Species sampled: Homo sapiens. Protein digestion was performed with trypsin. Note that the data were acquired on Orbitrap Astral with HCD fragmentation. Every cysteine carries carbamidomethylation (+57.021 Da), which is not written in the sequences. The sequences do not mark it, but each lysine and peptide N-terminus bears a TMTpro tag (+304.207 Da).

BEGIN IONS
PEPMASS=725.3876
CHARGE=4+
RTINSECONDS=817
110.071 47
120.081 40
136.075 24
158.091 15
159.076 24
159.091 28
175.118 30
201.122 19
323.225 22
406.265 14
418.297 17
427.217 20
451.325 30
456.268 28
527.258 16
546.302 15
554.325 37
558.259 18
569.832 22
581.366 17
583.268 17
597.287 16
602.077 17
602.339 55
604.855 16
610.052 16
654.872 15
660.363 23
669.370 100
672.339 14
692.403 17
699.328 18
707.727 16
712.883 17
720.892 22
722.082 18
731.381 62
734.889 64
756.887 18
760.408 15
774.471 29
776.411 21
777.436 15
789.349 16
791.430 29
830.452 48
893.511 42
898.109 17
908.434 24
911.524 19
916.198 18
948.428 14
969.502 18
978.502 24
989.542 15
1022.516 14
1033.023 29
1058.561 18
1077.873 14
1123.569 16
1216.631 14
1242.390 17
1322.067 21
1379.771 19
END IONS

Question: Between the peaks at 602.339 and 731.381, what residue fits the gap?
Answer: Observed 129.042, residue mass 129.043, matched to glutamate (E).

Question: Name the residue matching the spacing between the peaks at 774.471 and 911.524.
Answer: Peak-to-peak difference 137.053; matches histidine (H), residue mass 137.059.

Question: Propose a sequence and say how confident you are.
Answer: LQVEHPVTEMITGTDLVEWQLR (99%)

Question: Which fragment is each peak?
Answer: 110.071 immonium H | 158.091 y1-NH3 | 159.076 internal TG | 159.091 immonium W | 175.118 y1 | 201.122 internal VT | 418.297 b1 | 427.217 internal PVTE | 456.268 b5^2 | 554.325 b7^2 | 558.259 internal PVTEM | 602.339 y4 | 604.855 b8^2 | 660.363 b9-H2O^2 | 669.370 b9^2 | 720.892 parent-H2O^4 | 731.381 y5 | 734.889 b10^2 | 774.471 b4 | 791.430 b11^2 | 830.452 y6 | 893.511 b5-H2O | 911.524 b5 | 969.502 b15-H2O^2 | 978.502 b15^2 | 1058.561 y8 | 1216.631 y10